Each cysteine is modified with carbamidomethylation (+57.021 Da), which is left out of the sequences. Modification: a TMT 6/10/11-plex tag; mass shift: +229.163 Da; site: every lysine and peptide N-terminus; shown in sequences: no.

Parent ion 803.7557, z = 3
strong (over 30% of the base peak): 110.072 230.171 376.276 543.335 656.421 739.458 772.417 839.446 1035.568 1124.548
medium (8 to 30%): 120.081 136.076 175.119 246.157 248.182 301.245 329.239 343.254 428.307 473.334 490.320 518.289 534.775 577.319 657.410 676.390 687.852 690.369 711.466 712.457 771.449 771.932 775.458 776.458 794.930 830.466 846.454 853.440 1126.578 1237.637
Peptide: SLEMYGVDLHPVYGENK - 0.98
Monoisotopic mass: 2408.2452 Da; Explained intensity: 44%; Cleavages seen: 9 of 16; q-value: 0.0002; Measured neutral mass: 2408.245 Da; Order not shown by the fragments: S1-M4, G6-D8, P11-V12, G14-E15
Annotation:
110.072 imm H
136.076 imm Y
230.171 tag ion
376.276 y1
490.320 y2
518.289 y7++
676.390 y4
687.852 b10++
690.369 b4
839.446 y5
853.440 b5
1035.568 y7
1124.548 b8
1237.637 b9

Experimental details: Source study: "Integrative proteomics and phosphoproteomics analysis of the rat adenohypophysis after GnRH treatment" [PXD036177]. The sample was obtained from Rattus norvegicus. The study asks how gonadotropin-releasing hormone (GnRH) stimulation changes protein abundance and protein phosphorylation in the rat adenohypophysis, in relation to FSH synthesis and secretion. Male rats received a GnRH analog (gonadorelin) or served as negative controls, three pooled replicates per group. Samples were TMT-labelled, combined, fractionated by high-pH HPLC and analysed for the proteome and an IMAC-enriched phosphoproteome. Sample details: material: adenohypophysis; multiplexed conditions: negative control and GnRH (gonadorelin) treated. enzyme=trypsin. The mass spectrometer used was Q Exactive HF, with HCD as the fragmentation method.